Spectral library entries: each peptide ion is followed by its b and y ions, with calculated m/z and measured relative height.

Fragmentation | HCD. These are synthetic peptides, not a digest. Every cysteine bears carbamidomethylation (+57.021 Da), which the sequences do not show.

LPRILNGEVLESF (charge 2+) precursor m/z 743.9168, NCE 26
166.09 40 y1
253.12 89 y2
367.25 5 b3
382.16 16 y3
447.26 17 b8^2
480.33 4 b4
495.24 11 y4
496.80 60 b9^2
553.34 26 b10^2
593.41 11 b5
594.31 2 y5
617.86 41 b11^2
661.38 20 b12^2
687.37 4 y12^2
707.46 10 b6
764.48 3 b7
893.52 46 b8
992.59 100 b9
1105.67 62 b10
1234.72 59 b11
1321.75 5 b12
1373.74 1 y12

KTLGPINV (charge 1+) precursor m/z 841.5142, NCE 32
230.15 7 b2
232.13 66 y2
343.23 9 b3
345.21 7 y3
400.26 26 b4
442.27 100 y4
497.31 13 b5
499.29 97 y5
610.39 85 b6
612.37 42 y6
713.42 20 y7
724.44 37 b7

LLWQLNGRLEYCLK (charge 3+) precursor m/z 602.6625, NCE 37
147.11 100 y1
227.18 50 b2
260.20 72 y2
413.25 6 b3
420.23 46 y3
519.77 14 y8^2
541.31 4 b4
576.80 28 y9^2
583.29 36 y4
633.34 71 y10^2
697.37 74 y11^2
712.33 12 y5
773.90 7 b12^2
790.41 66 y12^2
825.42 9 y6
846.95 9 y13^2
1038.54 15 y8
1152.58 40 y9
1265.67 59 y10
1393.73 15 y11

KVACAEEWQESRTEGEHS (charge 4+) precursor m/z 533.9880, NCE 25
106.05 2 y1
228.17 4 b2
230.12 3 b4^2
243.11 2 y2
265.64 4 b5^2
299.21 9 b3
330.16 10 b6^2
387.17 9 y10^3
394.68 8 b7^2
408.19 4 y7^2
429.17 4 y4
449.20 33 y11^3
451.70 22 y8^2
459.24 20 b4
487.72 12 b8^2
492.21 5 y12^3
516.22 78 y9^2
530.28 35 b5
535.23 2 y13^3
551.75 6 b9^2
558.22 1 y5
558.90 2 y14^3
580.25 100 y10^2
612.25 2 y15^3
616.27 3 b10^2
635.93 1 y16^3
659.32 25 b6
668.95 1 y17^3
673.29 77 y11^2
737.81 46 y12^2
788.36 39 b7
788.36 39 b13^2
802.33 7 y13^2
837.85 1 y14^2
974.44 5 b8

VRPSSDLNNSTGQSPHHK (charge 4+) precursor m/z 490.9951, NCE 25
147.11 4 y1
220.63 1 b4^2
256.18 14 b2
264.15 2 b5^2
284.17 6 y2
303.16 1 y5^2
321.66 11 b6^2
326.83 1 y9^3
353.23 1 b3
364.84 2 y10^3
367.19 1 y6^2
378.21 12 b7^2
395.70 14 y7^2
402.86 3 y11^3
421.23 2 y3
435.23 13 b8^2
440.26 4 b4
440.55 4 y12^3
446.23 32 y8^2
489.74 42 y9^2
492.25 11 b9^2
518.28 8 y4
527.29 5 b5
535.76 5 b10^2
546.76 43 y10^2
569.27 2 y16^3
603.78 42 y11^2
605.32 6 y5
605.62 1 b17^3
614.80 1 b12^2
642.32 100 b6
660.33 3 y12^2
717.84 1 y13^2
733.37 2 y6
755.40 31 b7
790.40 7 y7
869.45 12 b8
891.44 5 y8
978.48 2 y9
983.49 1 b9

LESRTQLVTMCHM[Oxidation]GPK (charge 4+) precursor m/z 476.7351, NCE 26
147.11 8 y1
243.13 26 b2
244.17 3 y2
301.19 3 y3
358.19 7 b6^2
448.22 8 y4
489.20 18 y8^2
538.74 11 y9^2
554.60 100 y14^3
585.28 3 y5
597.62 84 y15^3
715.37 11 b6
745.31 12 y6
876.35 11 y7
977.40 15 y8

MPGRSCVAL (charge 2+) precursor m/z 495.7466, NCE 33
132.10 55 y1
203.14 23 y2
345.15 16 b6^2
394.68 7 b7^2
430.23 9 y8^2
689.29 21 b6
762.39 19 y7
788.35 22 b7
859.45 100 y8

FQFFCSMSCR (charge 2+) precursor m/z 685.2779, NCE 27
175.12 7 y1
276.13 67 b2
335.15 4 y2
422.18 10 y3
423.20 19 b3
547.71 6 y8^2
553.22 5 y4
640.25 24 y5
800.28 40 y6
947.35 42 y7
948.37 10 b7
1094.42 100 y8

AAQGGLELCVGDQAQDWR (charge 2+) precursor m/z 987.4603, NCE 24
143.08 5 b2
175.12 17 y1
271.14 8 b3
328.16 7 b4
361.20 38 y2
385.18 9 b5
476.23 24 y3
498.27 18 b6
604.28 19 y4
617.77 1 y10^2
627.31 30 b7
674.31 1 y11^2
675.32 20 y5
740.39 25 b8
803.38 21 y6
823.88 2 y14^2
852.39 7 y15^2
900.42 15 b9
916.42 21 y16^2
918.41 15 y7
951.94 3 y17^2
975.43 100 y8
999.49 20 b10
1056.51 4 b11
1074.50 37 y9
1171.54 4 b12
1234.53 65 y10
1299.60 4 b13
1347.61 44 y11
1370.64 3 b14
1476.65 32 y12
1498.70 4 b15
1589.74 6 y13
1613.72 5 b16
1646.76 7 y14
1703.78 11 y15
1799.80 2 b17

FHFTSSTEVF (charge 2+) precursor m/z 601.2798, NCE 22
166.09 42 y1
265.15 19 y2
285.13 2 b2
394.20 1 y3
404.68 1 b7^2
432.20 2 b3
469.21 21 b8^2
518.74 12 b9^2
533.25 2 b4
620.28 2 b5
707.31 4 b6
808.36 5 b7
937.41 100 b8
1036.47 47 b9

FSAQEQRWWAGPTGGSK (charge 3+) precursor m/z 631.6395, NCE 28
147.11 3 y1
234.14 3 y2
235.11 22 b2
273.65 4 y6^2
291.17 3 y3
302.16 2 y7^2
306.14 1 b3
348.19 8 y4
424.21 2 b7^2
430.72 1 y9^2
434.20 2 b4
449.24 2 y5
517.25 3 b8^2
523.76 1 y10^2
546.29 14 y6
563.25 2 b5
601.81 12 y11^2
603.31 40 y7
610.29 4 b9^2
645.80 2 b10^2
665.84 25 y12^2
674.35 44 y8
691.30 1 b6
730.36 45 y13^2
773.37 1 b13^2
794.39 40 y14^2
829.91 100 y15^2
847.41 4 b7
860.43 10 y9
873.42 84 y16^2
1033.48 6 b8
1046.51 6 y10
1202.61 1 y11
1219.56 1 b9
1290.60 1 b10
1330.67 1 y12

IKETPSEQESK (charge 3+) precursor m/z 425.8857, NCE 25
147.11 35 y1
234.14 24 y2
328.68 29 b6^2
363.19 30 y3
402.69 100 y7^2
472.28 32 b4
491.25 90 y4
581.78 77 y10^2
620.29 88 y5
707.32 40 y6

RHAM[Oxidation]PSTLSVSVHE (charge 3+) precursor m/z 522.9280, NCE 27
148.06 1 y1
183.11 6 b3^2
256.62 69 b4^2
285.12 56 y2
285.65 1 y5^2
294.17 11 b2
305.15 11 b5^2
329.16 1 y6^2
348.67 33 b6^2
365.20 24 b3
384.19 10 y3
385.71 4 y7^2
399.19 18 b7^2
436.23 1 y8^2
455.73 9 b8^2
471.22 38 y4
499.25 10 b9^2
512.24 96 b4
528.27 20 y10^2
570.29 33 y5
592.30 1 b11^2
601.79 2 y11^2
657.32 100 y6
696.32 7 b6
770.40 41 y7
797.37 26 b7
871.45 45 y8
910.46 6 b8
958.48 7 y9
997.49 2 b9
1055.54 13 y10